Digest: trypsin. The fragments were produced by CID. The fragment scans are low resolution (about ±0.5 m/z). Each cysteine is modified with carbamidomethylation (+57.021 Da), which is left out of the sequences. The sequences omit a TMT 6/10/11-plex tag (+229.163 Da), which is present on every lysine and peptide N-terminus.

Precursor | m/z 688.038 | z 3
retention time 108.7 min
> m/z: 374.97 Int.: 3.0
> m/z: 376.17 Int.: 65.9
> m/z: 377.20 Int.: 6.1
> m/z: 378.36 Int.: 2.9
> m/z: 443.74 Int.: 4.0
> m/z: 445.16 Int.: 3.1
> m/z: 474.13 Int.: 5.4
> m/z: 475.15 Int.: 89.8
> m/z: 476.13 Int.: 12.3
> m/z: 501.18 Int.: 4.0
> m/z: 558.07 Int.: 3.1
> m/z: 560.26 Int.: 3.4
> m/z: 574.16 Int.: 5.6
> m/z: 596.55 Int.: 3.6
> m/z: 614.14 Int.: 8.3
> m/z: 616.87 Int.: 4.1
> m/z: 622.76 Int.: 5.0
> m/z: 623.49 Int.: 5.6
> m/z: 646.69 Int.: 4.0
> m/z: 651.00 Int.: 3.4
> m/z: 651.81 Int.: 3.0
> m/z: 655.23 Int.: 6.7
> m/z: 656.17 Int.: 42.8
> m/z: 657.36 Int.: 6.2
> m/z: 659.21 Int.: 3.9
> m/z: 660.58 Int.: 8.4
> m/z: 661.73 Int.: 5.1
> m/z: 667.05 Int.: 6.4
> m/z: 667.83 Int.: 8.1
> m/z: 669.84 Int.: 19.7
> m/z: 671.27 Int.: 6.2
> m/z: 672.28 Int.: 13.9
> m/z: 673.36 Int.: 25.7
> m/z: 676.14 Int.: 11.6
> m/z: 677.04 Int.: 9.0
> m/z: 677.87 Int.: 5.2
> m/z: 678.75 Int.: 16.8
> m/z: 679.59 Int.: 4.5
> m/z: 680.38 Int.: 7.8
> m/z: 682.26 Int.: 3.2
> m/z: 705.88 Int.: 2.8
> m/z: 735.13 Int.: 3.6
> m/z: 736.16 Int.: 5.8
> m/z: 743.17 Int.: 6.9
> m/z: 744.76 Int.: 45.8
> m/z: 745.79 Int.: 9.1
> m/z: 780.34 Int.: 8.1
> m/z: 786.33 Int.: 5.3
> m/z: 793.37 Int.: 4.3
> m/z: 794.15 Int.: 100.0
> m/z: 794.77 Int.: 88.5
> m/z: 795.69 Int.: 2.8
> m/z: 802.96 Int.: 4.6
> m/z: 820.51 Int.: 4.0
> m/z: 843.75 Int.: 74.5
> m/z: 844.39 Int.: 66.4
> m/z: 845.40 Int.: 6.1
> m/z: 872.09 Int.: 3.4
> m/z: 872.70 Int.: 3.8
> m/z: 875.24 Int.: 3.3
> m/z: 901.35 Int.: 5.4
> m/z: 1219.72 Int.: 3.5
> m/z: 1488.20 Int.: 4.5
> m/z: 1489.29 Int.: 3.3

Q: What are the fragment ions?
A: y1 +K = 376.17; y2 +V = 475.15; y3 +V = 574.16; y6(2+) +EED = 474.13; y9(2+) +ENE = 660.58; b3 +ASI = 501.18; b4 +L = 614.14; b5 +E = 743.17; b8(2+) +ENE = 558.07; b9(2+) +E = 622.76; b11(2+) +ED = 744.76; b12(2+) +V = 794.15; b13(2+) +V = 843.75; y4-H2O = 671.27; y4-NH3 = 672.28; b10-H2O(2+) or b10-NH3(2+) = 678.75; y1 M+1 = 377.20; y2 M+1 = 476.13

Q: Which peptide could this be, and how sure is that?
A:
- ASILEENEEEDVVK 0.99

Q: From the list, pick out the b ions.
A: b3, b4, b5, b8, b9, b11, b12 and b13.

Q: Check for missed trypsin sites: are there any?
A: There are none.